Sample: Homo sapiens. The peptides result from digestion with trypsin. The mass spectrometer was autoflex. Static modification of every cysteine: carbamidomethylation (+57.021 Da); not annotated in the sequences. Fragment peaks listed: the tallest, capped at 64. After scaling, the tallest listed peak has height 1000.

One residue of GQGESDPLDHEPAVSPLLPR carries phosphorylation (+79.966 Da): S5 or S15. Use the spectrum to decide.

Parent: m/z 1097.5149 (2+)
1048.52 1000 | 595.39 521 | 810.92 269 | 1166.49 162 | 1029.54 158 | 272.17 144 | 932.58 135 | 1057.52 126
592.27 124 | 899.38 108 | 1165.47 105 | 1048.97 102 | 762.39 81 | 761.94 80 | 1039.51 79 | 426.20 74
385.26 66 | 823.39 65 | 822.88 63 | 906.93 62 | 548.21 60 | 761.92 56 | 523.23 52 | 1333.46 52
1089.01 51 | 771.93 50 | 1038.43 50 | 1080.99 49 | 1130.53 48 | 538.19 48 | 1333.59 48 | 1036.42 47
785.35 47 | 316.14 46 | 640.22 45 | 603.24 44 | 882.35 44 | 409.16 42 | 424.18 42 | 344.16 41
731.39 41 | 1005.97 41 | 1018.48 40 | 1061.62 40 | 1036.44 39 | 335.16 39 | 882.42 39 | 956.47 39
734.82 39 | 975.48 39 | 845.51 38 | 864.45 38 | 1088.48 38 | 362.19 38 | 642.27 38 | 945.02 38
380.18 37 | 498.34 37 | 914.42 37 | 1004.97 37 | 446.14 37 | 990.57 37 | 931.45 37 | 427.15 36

The site of modification is S15; the peptide is GQGESDPLDHEPAVS[+79.9663]PLLPR. For y14++ at 810.92, b9+ at 899.38 and y9+ at 1029.54, S15 gives a match and placement on S5 gives none.

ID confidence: 99%
Ions assigned: 272.17 -> y2+, 385.26 -> y3+, 498.34 -> y4+, 595.39 -> y5+, 762.39 -> y6+, 1029.54 -> y9+, 810.92 -> y14++, 1004.97 -> y18++, 899.38 -> b9+, 1036.44 -> b10+, 1165.47 -> b11+, 1333.59 -> b13+, 761.92 -> y14-H3PO4++, 882.35 -> b9-NH3+, 1048.52 -> precursor-H3PO4++, 1089.01 -> precursor-NH3++, 592.27 -> int(PLDHE)